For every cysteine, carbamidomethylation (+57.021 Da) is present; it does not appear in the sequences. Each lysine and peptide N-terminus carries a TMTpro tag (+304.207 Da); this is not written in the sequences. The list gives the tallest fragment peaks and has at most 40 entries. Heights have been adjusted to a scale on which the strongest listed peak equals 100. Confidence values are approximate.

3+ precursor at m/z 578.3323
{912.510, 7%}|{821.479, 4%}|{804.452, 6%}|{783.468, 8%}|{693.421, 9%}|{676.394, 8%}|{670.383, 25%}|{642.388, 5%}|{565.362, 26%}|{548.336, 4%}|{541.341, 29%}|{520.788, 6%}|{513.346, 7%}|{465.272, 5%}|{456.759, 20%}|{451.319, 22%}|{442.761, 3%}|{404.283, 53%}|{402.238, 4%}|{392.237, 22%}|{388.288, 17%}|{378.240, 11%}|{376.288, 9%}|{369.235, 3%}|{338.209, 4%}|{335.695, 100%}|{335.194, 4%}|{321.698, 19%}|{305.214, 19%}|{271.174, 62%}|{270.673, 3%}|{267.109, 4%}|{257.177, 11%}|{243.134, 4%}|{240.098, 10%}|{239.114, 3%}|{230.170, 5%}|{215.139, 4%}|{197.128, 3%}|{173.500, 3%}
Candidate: VHELEQQNK
Match probability: 99%
Calculated monoisotopic mass: 1731.9765 Da | Error: -0.8 ppm | Matched intensity: 82% | Species: Rattus norvegicus | Order not shown by the fragments: none
Ion assignments: 451.319 [y(1)], 565.362 [y(2)], 693.421 [y(3)], 821.479 [y(4)], 404.283 [b(1)], 541.341 [b(2)], 271.174 [b(2)(2+)], 670.383 [b(3)], 335.695 [b(3)(2+)], 783.468 [b(4)], 392.237 [b(4)(2+)], 912.510 [b(5)], 456.759 [b(5)(2+)], 520.788 [b(6)(2+)], 548.336 [y(2)-17], 676.394 [y(3)-17], 804.452 [y(4)-17], 376.288 [a(1)], 513.346 [a(2)], 642.388 [a(3)], 215.139 [internal-EL-28], 239.114 [internal-HE-28], 243.134 [internal-EL], 267.109 [internal-HE], 305.214 [tag ion]

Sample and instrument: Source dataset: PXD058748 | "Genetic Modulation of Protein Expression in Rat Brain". Species: Rattus norvegicus. Sample details: material: whole brain. The protease used was trypsin. The mass spectrometer used was Orbitrap Fusion, with HCD as the fragmentation method.